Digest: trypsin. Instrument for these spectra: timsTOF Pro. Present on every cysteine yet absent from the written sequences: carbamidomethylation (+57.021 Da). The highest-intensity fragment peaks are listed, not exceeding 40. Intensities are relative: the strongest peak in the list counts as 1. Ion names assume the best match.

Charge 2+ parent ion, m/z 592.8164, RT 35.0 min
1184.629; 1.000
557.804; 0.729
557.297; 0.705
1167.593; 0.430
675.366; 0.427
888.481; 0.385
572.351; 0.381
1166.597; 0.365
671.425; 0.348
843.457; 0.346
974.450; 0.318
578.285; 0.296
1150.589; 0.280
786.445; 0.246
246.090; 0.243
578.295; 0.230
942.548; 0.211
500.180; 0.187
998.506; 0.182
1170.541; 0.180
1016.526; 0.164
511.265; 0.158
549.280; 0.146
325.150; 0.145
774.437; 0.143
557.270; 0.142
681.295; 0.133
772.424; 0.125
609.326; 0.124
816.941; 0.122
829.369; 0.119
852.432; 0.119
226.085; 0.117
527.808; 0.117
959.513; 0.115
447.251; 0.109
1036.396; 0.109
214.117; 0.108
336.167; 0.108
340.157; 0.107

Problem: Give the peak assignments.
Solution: 447.251 [y_4]; 675.366 [y_6]; 774.437 [y_7]; 888.481 [y_8]; 1016.526 [y_9]; 557.297 [y_10++]; 609.326 [b_6]; 852.432 [b_8]; 1184.629 [p]

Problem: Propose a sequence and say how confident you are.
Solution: APQNVVENVSK [near certain, 99%]

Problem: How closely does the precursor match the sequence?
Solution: m/z calculated: 592.8171. Resulting error: -1.2 ppm.